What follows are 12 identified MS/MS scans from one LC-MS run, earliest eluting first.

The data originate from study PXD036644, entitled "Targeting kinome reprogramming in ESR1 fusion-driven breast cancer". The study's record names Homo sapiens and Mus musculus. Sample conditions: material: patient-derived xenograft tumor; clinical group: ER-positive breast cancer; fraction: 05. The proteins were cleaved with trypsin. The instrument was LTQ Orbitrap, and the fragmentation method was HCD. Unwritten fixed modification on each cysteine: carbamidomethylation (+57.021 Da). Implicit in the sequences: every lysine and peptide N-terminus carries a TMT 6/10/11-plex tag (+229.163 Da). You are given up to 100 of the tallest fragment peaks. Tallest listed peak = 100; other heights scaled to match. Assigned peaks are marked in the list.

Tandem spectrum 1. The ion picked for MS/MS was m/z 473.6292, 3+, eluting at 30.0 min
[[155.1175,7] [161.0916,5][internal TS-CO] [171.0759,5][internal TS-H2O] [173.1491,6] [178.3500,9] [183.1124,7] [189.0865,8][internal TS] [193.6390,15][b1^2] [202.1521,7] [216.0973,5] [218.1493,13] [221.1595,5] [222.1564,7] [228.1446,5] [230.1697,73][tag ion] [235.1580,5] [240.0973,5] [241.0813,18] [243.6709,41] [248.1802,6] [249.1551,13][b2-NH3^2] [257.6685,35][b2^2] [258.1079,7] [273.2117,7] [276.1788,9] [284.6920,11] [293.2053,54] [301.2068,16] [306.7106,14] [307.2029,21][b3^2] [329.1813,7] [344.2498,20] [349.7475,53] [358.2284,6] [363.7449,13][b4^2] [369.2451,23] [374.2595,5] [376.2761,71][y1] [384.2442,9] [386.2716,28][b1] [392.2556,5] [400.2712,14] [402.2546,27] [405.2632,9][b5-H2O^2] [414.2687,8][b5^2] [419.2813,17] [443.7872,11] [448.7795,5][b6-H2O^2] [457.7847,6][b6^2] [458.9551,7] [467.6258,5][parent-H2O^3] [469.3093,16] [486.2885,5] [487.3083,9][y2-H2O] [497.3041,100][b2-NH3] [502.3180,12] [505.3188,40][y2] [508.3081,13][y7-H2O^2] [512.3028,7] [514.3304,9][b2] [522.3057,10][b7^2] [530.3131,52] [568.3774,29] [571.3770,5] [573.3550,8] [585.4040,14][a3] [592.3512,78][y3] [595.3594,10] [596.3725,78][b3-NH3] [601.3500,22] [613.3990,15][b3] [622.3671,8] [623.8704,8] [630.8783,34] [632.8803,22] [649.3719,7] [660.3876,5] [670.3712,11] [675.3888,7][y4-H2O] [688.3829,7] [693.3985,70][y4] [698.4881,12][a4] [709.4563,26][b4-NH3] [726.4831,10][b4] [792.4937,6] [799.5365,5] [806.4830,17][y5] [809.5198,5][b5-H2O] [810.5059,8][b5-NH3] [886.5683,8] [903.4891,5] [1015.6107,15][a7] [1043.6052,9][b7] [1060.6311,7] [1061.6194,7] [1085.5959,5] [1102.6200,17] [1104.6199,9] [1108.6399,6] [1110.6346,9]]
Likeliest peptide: RQVLTSEK
Posterior probability: 99%
Calculated monoisotopic mass: 1417.8659 Da | Precursor error: -0.1 ppm | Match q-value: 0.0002 | Protein match: Complement C3 (C3, P01027) | Location: 67-74

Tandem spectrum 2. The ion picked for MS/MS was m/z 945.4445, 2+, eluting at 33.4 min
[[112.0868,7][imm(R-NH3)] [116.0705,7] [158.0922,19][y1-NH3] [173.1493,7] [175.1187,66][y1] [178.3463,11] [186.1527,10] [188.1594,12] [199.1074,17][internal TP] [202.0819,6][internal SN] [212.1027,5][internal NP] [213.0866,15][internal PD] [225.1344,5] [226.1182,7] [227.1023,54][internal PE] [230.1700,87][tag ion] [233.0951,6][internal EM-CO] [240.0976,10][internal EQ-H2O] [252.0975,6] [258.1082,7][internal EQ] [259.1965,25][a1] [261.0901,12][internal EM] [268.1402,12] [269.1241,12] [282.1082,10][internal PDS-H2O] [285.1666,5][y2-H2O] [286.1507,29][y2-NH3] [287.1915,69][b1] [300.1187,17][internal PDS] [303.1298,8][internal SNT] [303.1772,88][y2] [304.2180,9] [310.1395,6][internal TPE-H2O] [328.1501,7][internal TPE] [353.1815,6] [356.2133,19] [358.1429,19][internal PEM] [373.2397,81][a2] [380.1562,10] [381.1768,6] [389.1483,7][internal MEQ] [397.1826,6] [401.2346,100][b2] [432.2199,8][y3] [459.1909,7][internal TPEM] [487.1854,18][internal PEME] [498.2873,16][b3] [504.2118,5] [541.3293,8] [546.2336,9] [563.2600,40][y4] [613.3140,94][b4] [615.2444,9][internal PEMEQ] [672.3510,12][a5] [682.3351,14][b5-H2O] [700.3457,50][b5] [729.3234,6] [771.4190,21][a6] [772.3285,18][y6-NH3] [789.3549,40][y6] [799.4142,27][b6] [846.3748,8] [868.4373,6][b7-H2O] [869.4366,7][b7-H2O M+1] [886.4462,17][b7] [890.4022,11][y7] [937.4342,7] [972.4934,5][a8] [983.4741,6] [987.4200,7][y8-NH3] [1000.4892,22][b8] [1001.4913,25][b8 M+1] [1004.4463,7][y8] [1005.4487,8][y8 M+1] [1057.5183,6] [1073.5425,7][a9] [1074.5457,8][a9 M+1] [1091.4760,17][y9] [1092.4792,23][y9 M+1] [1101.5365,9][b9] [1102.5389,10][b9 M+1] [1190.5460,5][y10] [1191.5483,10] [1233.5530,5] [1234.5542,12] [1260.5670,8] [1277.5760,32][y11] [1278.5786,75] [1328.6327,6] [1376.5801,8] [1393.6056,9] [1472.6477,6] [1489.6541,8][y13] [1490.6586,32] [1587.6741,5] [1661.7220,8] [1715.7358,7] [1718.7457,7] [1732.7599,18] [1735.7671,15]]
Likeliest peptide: GNPDSVSNTPEMEQR
Posterior probability: 99%
Calculated monoisotopic mass: 1888.8788 Da | Precursor error: -2.3 ppm | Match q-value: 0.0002 | Protein match: Nuclear valosin-containing protein-like (NVL, O15381) | Location: 130-144

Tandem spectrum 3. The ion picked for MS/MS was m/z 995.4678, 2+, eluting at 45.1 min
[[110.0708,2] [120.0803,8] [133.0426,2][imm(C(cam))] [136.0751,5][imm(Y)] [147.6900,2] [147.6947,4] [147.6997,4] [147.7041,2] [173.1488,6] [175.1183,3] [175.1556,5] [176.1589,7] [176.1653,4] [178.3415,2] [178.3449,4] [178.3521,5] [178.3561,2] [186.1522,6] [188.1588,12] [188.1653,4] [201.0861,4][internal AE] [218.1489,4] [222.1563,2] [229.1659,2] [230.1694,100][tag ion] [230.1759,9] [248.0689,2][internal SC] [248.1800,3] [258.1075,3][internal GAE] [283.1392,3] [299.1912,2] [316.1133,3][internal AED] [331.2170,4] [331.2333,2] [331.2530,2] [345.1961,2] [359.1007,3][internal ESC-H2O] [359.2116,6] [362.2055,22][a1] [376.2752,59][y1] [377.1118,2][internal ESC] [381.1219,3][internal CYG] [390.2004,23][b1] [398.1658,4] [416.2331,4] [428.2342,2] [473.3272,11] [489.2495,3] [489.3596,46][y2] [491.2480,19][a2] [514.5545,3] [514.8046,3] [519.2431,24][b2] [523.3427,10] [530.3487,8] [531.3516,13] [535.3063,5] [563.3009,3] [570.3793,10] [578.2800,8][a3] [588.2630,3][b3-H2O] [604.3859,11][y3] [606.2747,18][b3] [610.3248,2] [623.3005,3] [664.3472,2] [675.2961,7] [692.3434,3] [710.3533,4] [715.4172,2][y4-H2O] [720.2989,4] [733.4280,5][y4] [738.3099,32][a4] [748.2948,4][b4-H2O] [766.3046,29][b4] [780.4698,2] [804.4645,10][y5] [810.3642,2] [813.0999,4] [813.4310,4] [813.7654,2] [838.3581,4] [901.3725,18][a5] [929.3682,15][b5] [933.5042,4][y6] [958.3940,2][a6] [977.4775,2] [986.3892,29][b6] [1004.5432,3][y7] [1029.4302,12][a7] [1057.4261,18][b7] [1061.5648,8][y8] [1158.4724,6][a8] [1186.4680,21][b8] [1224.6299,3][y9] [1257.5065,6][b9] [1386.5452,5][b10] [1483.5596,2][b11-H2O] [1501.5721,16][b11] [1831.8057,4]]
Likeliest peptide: CESCYGAEAEDIK
Posterior probability: 99%
Calculated monoisotopic mass: 1988.9225 Da | Precursor error: -0.7 ppm | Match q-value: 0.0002 | Protein match: Endoplasmic reticulum-Golgi intermediate compartment protein 3 (ERGIC3, Q9Y282) | Location: 142-154

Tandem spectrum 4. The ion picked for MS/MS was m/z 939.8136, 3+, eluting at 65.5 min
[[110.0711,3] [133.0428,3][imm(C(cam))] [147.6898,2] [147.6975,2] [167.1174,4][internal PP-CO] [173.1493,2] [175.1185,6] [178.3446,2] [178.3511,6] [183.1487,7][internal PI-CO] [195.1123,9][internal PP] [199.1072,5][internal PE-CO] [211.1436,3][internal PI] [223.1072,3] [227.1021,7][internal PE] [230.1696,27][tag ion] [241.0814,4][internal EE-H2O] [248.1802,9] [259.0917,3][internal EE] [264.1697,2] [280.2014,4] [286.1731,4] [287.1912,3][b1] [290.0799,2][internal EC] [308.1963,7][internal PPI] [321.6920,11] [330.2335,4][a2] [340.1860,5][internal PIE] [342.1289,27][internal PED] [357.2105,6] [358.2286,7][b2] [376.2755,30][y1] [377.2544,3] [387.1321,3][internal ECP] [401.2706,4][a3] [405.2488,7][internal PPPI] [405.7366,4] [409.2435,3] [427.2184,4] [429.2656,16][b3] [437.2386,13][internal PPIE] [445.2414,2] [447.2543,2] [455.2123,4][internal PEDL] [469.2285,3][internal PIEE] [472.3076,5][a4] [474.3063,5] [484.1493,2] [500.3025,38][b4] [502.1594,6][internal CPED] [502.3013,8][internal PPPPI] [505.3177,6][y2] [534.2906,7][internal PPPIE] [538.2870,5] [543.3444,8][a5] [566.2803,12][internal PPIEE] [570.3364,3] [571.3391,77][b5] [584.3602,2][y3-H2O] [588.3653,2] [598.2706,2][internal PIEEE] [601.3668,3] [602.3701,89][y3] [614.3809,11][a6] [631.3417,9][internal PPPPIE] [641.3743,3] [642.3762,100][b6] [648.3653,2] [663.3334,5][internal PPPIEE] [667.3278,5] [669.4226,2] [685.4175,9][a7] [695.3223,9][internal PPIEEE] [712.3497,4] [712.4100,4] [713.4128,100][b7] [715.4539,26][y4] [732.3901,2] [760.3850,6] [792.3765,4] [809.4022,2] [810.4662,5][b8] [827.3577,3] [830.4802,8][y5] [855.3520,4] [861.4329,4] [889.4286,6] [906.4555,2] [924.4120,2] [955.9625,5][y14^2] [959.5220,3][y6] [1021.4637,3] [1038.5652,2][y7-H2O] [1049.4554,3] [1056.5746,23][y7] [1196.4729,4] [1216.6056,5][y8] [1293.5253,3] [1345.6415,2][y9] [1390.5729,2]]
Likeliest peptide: GAAAAAAPPPPIEEECPEDLPEK
Posterior probability: 99%
Calculated monoisotopic mass: 2816.4308 Da | Precursor error: -4.2 ppm | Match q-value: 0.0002 | Protein match: Retrotransposon-derived protein PEG10 (PEG10, Q86TG7) | Location: 63-85

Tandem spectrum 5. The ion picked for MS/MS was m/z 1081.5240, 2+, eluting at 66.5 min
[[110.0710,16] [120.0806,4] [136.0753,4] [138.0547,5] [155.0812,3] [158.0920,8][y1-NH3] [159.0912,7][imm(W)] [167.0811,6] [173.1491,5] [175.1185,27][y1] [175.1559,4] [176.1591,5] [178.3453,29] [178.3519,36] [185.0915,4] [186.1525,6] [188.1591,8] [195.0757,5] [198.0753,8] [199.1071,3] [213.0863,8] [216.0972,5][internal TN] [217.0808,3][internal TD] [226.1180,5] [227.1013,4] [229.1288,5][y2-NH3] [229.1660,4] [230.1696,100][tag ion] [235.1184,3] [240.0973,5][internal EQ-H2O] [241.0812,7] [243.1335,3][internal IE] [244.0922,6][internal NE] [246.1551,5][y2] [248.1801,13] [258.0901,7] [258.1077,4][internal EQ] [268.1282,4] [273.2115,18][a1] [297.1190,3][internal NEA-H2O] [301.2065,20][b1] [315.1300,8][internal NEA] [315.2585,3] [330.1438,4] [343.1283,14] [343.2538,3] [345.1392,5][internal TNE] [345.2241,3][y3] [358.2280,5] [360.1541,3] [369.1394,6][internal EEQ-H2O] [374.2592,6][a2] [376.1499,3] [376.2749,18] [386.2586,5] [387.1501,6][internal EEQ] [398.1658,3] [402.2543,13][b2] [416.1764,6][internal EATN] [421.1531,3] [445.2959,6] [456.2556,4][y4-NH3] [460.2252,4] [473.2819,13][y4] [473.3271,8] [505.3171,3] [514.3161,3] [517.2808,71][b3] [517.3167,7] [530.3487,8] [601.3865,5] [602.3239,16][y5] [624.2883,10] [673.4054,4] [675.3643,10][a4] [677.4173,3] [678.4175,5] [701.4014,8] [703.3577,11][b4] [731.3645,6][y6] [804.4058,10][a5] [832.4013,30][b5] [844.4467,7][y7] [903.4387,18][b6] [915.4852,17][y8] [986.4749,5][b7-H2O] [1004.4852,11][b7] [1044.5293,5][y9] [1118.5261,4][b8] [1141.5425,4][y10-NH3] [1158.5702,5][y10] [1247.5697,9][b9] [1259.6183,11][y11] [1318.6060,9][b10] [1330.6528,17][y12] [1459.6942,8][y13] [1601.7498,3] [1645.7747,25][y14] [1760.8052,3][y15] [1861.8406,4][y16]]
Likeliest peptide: ATDWEATNEAIEEQVAR
Posterior probability: 90%
Calculated monoisotopic mass: 2161.0490 Da | Precursor error: -7.2 ppm | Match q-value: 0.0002

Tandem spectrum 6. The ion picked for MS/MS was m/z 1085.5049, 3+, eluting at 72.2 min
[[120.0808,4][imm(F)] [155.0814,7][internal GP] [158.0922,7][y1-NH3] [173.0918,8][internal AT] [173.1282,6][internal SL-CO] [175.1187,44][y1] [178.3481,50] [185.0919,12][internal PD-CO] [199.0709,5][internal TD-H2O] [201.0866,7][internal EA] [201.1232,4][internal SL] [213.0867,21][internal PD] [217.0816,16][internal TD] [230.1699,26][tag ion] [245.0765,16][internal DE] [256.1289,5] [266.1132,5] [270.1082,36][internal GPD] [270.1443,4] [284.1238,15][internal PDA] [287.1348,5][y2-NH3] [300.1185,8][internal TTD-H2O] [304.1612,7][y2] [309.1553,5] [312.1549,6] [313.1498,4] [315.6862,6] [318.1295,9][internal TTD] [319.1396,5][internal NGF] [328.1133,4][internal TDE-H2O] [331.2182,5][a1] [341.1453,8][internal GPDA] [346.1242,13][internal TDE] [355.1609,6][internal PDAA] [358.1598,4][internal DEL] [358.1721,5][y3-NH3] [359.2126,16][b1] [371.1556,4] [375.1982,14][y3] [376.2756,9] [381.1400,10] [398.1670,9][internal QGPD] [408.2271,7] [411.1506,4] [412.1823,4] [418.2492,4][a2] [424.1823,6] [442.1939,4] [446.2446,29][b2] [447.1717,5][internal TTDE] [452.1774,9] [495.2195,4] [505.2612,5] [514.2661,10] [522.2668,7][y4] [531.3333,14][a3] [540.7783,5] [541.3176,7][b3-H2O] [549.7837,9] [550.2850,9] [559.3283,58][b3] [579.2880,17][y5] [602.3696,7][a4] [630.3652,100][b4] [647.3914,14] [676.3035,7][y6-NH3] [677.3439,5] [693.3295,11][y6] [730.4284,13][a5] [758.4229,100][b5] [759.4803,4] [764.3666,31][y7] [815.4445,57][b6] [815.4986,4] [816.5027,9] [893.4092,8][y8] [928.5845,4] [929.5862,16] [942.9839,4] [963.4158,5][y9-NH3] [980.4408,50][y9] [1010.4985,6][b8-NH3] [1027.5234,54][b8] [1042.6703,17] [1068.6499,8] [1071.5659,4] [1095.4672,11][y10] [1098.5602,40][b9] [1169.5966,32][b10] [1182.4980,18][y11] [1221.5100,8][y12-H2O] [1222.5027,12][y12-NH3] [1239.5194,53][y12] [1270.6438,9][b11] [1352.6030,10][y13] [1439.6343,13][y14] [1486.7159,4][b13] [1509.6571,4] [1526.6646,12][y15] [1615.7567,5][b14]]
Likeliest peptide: ESLAQGPDAATTDELSSLGSDSEANGFAER
Posterior probability: 99%
Calculated monoisotopic mass: 3253.5061 Da | Precursor error: -4.1 ppm | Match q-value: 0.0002 | Protein match: TBC1 domain family member 10A (TBC1D10A, Q9BXI6) | Location: 24-53

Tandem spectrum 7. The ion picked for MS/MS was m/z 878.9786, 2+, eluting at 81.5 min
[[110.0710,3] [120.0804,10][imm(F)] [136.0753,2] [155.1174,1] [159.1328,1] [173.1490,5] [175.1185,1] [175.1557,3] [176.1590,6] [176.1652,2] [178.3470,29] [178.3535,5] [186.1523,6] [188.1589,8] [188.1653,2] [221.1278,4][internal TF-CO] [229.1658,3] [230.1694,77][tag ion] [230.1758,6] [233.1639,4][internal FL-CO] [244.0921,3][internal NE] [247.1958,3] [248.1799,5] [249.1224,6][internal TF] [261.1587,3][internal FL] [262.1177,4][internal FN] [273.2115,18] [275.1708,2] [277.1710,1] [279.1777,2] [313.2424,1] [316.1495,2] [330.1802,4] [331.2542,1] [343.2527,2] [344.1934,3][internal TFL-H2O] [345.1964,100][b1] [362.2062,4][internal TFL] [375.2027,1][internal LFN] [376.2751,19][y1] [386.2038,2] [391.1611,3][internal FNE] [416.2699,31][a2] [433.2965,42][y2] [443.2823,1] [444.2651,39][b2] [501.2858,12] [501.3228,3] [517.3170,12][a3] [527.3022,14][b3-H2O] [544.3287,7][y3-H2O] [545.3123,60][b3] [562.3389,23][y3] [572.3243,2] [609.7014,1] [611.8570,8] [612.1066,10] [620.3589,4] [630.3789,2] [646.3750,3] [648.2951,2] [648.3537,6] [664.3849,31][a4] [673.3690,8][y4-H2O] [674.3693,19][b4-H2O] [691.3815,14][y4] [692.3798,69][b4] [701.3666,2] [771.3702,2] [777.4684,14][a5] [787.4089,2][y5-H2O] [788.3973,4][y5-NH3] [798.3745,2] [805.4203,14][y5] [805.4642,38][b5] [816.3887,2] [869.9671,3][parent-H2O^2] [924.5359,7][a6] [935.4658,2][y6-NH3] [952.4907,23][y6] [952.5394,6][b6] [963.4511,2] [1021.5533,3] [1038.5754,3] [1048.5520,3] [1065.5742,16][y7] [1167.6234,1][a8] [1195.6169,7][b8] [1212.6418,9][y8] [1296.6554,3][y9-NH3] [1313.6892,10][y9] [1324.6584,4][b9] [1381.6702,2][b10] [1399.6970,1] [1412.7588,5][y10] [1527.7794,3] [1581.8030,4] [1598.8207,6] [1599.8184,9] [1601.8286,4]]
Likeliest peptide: DVTFLFNEEGK
Posterior probability: 99%
Calculated monoisotopic mass: 1755.9449 Da | Precursor error: -1.3 ppm | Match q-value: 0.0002

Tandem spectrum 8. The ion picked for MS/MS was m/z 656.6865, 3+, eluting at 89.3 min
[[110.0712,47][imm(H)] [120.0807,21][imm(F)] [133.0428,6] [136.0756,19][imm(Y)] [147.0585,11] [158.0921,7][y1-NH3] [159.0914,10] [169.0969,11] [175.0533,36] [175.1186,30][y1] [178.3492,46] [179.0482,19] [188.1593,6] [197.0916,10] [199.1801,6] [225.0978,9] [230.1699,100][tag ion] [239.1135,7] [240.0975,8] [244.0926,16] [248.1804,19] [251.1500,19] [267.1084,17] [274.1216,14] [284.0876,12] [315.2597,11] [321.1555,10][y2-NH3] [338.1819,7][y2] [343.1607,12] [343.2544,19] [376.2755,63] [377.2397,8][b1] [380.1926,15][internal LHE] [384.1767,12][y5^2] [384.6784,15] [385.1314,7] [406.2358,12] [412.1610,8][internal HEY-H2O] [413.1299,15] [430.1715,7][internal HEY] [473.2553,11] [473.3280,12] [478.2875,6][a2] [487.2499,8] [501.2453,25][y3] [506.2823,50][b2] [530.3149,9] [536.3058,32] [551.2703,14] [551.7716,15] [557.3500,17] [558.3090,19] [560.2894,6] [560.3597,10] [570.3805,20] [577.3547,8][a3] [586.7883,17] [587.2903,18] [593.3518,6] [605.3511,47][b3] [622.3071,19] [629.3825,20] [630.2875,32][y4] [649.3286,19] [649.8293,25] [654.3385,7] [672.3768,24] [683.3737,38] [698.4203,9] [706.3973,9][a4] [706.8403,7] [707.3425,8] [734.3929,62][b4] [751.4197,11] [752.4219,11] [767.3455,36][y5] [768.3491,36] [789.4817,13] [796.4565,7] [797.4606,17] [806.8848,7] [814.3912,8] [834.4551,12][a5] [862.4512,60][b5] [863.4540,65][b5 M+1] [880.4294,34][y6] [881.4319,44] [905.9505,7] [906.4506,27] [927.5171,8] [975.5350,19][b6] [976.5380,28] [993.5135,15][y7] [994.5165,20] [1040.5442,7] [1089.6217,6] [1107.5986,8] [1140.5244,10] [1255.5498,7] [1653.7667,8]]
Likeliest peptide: FEVEQLILHEYYR
Posterior probability: 99%
Calculated monoisotopic mass: 1967.0356 Da | Precursor error: +1.1 ppm | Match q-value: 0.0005 | Protein match: Urokinase-type plasminogen activator (Plau, P06869) | Location: 256-268

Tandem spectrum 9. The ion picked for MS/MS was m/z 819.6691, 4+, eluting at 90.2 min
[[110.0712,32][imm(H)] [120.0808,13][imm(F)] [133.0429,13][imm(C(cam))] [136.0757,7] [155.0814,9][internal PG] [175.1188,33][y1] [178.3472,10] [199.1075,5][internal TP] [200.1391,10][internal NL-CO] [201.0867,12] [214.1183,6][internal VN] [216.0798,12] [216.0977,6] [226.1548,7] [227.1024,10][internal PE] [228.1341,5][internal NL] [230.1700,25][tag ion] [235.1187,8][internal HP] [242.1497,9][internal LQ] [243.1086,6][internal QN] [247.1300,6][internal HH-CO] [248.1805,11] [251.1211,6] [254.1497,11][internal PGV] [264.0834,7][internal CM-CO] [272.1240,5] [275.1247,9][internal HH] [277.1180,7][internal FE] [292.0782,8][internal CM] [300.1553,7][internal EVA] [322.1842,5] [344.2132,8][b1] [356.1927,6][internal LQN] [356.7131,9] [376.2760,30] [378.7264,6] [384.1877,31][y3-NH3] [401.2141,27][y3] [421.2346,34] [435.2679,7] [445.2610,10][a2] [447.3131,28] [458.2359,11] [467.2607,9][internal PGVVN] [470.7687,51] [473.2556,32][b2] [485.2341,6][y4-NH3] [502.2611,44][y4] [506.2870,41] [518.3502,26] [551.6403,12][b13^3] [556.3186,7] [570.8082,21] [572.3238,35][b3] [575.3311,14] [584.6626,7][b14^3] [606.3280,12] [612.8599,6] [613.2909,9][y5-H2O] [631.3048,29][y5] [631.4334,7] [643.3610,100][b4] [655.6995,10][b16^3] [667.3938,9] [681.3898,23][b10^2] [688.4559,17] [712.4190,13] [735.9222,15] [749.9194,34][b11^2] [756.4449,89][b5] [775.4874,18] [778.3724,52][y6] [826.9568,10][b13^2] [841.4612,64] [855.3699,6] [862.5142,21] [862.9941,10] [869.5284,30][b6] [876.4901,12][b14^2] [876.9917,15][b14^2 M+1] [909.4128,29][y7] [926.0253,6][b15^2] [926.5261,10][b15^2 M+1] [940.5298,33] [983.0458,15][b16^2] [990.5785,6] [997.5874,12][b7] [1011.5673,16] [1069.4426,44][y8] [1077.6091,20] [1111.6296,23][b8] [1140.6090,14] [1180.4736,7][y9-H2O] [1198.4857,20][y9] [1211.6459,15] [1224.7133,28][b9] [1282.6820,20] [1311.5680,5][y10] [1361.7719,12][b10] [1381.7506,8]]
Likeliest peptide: NEVAILQNLHHPGVVNLECMFETPER
Posterior probability: 99%
Calculated monoisotopic mass: 3274.6430 Da | Precursor error: +1.3 ppm | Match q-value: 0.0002
Likely interfering peptide: SQGPLEVAEAAVSQSSGLAAK/3 at m/z 820.12, with 376.2760 (y1), 447.3131 (y2), 518.3502 (y3), 631.4334 (y4), 688.4559 (y5), 712.4190 (b5), 775.4874 (y6), 841.4612 (b6), 862.5142 (y7), 940.5298 (b7), 990.5785 (y8), 1011.5673 (b8), 1077.6091 (y9), 1140.6090 (b9), 1211.6459 (b10), 1282.6820 (b11), 1381.7506 (b12)

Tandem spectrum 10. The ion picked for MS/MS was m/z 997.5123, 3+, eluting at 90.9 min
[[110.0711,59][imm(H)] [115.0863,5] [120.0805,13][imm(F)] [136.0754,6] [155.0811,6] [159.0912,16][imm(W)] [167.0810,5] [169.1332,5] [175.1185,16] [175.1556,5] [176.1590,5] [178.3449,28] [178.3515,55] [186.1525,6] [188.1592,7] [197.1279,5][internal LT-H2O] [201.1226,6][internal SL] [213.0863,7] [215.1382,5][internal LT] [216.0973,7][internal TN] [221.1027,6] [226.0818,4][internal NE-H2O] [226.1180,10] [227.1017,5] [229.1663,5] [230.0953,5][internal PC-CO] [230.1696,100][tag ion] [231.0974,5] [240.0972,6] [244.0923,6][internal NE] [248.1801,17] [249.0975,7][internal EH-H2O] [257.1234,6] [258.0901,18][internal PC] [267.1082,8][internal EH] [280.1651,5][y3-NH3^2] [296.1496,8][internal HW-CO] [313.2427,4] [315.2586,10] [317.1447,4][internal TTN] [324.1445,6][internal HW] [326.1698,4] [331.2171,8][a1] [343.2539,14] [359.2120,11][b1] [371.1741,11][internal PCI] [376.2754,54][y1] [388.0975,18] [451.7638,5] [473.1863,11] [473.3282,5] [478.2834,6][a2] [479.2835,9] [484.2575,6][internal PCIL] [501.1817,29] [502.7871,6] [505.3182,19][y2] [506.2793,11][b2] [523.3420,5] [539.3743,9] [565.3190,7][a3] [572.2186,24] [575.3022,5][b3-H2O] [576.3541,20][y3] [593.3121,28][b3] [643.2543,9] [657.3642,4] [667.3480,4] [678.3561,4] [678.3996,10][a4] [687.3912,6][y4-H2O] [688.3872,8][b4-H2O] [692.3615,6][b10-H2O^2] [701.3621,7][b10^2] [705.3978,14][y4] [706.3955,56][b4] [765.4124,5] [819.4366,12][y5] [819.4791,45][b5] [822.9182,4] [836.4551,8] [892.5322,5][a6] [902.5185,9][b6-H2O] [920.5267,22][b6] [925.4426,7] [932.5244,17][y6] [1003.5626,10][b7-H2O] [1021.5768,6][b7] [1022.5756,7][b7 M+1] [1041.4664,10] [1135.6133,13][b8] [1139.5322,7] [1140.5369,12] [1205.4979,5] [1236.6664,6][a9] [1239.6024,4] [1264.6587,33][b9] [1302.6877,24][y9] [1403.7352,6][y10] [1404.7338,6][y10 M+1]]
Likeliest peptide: EFSLLTTNEHWTPCILNEAEK
Posterior probability: 99%
Calculated monoisotopic mass: 2989.5261 Da | Precursor error: -3.7 ppm | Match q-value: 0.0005 | Protein match: Intermembrane lipid transfer protein VPS13C (Vps13c, Q8BX70) | Location: 224-244

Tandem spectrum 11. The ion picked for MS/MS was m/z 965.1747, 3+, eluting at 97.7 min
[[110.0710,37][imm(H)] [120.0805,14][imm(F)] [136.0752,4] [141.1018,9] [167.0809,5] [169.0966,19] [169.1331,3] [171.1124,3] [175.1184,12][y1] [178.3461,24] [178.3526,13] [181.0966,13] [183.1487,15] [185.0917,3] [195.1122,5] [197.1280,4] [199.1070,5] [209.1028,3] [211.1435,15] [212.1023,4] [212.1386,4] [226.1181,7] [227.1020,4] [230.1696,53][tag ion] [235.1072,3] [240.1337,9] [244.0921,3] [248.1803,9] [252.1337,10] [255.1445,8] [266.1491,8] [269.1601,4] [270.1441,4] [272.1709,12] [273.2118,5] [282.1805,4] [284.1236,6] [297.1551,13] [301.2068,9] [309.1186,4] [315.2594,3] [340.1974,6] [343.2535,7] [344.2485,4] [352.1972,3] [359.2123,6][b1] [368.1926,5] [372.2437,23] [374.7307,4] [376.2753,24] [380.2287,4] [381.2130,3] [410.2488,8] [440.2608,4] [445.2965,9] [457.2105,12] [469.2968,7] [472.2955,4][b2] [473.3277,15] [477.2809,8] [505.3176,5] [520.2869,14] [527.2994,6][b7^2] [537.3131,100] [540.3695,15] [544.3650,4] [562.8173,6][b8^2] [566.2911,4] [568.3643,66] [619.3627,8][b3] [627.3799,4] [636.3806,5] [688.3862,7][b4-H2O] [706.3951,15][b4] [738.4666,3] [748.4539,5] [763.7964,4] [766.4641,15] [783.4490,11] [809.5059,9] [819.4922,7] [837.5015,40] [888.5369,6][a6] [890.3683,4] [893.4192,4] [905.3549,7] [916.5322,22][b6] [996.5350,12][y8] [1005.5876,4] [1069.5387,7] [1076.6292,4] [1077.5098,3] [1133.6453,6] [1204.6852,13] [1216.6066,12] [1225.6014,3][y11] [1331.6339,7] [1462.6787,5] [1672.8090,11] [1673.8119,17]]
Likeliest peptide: ELFSPLHALNFGIGGDGTQHVLWR
Posterior probability: 90%
Calculated monoisotopic mass: 2892.5238 Da | Precursor error: -7.4 ppm | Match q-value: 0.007 | Protein match: Platelet-activating factor acetylhydrolase IB subunit alpha1 (PAFAH1B3, Q15102) | Location: 60-83

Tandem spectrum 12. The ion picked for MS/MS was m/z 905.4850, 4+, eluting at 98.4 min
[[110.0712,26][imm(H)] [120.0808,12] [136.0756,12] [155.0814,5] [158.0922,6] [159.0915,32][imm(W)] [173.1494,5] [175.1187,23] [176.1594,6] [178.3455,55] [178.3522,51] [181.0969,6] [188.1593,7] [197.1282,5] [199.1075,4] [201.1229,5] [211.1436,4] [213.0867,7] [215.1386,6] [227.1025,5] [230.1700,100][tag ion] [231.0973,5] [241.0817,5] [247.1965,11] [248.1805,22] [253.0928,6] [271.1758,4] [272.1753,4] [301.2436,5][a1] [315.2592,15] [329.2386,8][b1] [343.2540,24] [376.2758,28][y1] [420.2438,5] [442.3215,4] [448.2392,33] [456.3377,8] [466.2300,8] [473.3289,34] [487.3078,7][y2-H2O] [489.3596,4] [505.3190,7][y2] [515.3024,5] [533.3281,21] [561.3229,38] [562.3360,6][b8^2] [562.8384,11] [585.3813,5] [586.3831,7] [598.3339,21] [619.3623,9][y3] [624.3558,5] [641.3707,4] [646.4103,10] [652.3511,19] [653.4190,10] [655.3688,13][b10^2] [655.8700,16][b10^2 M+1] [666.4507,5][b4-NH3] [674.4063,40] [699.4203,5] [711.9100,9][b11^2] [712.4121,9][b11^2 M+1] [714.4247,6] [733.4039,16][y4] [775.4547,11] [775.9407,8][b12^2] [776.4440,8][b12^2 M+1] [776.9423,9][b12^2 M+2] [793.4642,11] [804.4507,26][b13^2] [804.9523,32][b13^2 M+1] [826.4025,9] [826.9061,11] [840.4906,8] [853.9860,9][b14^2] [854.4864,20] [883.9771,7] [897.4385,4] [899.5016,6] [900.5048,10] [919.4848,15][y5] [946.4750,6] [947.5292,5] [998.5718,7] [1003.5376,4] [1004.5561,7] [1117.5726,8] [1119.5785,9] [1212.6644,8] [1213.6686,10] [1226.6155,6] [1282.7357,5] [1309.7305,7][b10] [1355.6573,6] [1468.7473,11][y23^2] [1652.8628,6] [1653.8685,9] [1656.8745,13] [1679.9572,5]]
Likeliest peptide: VVVRPVEDGEIQGVWLLTEVDHWNNEK
Posterior probability: 99%
Calculated monoisotopic mass: 3617.9248 Da | Precursor error: -3.8 ppm | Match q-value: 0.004 | Protein match: Tumor protein p63-regulated gene 1-like protein (TPRG1L, Q5T0D9) | Location: 80-106